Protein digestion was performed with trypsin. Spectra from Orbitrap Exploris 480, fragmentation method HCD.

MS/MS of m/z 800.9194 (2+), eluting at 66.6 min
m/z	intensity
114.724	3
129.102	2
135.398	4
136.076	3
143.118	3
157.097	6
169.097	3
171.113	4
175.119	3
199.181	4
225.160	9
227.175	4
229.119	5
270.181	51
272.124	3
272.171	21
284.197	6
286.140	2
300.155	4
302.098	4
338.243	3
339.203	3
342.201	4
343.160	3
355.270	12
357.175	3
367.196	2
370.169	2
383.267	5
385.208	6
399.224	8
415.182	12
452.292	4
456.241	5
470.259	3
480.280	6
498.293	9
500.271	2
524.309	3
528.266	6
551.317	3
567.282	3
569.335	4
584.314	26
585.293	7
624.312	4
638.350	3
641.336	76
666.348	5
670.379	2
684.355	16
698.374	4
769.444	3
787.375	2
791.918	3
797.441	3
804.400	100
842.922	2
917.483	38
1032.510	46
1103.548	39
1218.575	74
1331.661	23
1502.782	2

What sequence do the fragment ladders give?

A neutral mass of 1599.824 Da follows from the precursor at m/z 800.9194 with charge 2+.

From a start of water plus a proton (19.018), the y ions read from the C-terminal end:
y1 175.119: +156.101 = R
y2 272.171: +97.052 = P
y(n) 584.314: +312.143 = an open gap
y(n) 641.336: +57.022 = G
y(n) 804.400: +163.064 = Y
y(n) 917.483: +113.083 = L/I
y(n) 1032.510: +115.027 = D
y(n) 1103.548: +71.038 = A
y(n) 1218.575: +115.027 = D
y(n) 1331.661: +113.086 = L/I
Taking the last y ion from MH+ leaves 269.17 = a gap consistent with L/I + R

The b ions, taken from the N-terminus, build up from a proton (1.007):
b(n) 157.097: +156.090 = a gap consistent with R, or G + V
b(n) 270.181: +113.084 = L/I
b(n) 383.267: +113.086 = L/I
b(n) 498.293: +115.026 = D
b(n) 569.335: +71.042 = A
b(n) 684.355: +115.020 = D
b(n) 797.441: +113.086 = L/I

From these steps alone: <gap 156.090>LLDADLYG<gap 312.143>PR. Read L as L or I.

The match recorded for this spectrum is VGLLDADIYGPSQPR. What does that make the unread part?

VG weighs 156.090, for the gap of 156.090.
PSQ weighs 312.143, for the gap of 312.143.
Total: 1599.826 Da calculated, 1599.824 Da from the precursor.

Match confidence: 99%
Fragment ions: a2 (129.102) | imm Y (136.076) | internal GL-CO (143.118) | b2 (157.097) | internal GL (171.113) | y1 (175.119) | internal LL-CO (199.181) | internal LL (227.175) | internal LD (229.119) | b3 (270.181) | y2 (272.171) | internal GLL (284.197) | internal LDA (300.155) | internal DAD (302.098) | internal LLD (342.201) | a4 (355.270) | internal GPSQ (370.169) | b4 (383.267) | internal GLLD (399.224) | internal LDAD (415.182) | b5-H2O (480.280) | b5 (498.293) | b6-H2O (551.317) | b6 (569.335) | y5 (584.314) | y6-NH3 (624.312) | y6 (641.336) | b7-H2O (666.348) | b7 (684.355) | a8 (769.444) | y7-NH3 (787.375) | p-H2O(2+) (791.918) | b8 (797.441) | y7 (804.400) | y8 (917.483) | y9 (1032.510) | y10 (1103.548) | y11 (1218.575) | y12 (1331.661)